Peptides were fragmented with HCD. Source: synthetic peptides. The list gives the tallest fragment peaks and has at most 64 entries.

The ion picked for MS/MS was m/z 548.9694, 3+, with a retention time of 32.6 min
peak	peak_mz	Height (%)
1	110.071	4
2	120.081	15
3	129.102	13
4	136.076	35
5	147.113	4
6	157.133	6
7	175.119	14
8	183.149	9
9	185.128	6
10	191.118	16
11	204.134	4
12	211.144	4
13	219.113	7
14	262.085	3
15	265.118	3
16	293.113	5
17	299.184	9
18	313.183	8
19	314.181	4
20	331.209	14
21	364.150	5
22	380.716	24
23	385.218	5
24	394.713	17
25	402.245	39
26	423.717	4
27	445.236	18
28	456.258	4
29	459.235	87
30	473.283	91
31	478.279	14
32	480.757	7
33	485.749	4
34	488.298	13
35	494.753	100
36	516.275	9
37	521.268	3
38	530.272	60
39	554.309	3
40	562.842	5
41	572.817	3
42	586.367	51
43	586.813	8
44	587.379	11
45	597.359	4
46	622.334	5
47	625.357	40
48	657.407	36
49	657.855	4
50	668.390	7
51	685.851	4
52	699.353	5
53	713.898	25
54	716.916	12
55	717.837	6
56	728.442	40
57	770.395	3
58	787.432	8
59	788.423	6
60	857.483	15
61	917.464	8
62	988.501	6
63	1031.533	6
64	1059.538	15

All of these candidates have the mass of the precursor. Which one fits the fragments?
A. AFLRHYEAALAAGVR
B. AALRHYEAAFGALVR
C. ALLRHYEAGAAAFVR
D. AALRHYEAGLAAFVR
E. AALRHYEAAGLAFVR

A = AFLRHYEAALAAGVR.

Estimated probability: 99%
What each peak is: 494.753 (b8++), 473.283 (y5), 459.235 (b7++), 530.272 (b9++), 586.367 (y6), 625.357 (b5), 728.442 (y8), 402.245 (y4), 657.407 (y7), 136.076 (immonium Y), 713.898 (y13++), 394.713 (b6++), 191.118 (a2), 1059.538 (b9), 120.081 (immonium F), 857.483 (y9), 331.209 (y3), 175.119 (y1), 488.298 (b4), 917.464 (b7), 586.813 (b10++), 313.183 (b5++), 787.432 (y14++), 219.113 (b2), 988.501 (b8), 185.128 (internal AL), 788.423 (b6), 157.133 (internal AL-CO), 385.218 (y4-NH3), 364.150 (internal YEA), 622.334 (b11++), 293.113 (internal YE), 110.071 (immonium H), 657.855 (b12++), 456.258 (y5-NH3), 597.359 (a5), 485.749 (b8-H2O++), 265.118 (internal YE-CO), 521.268 (b9-H2O++)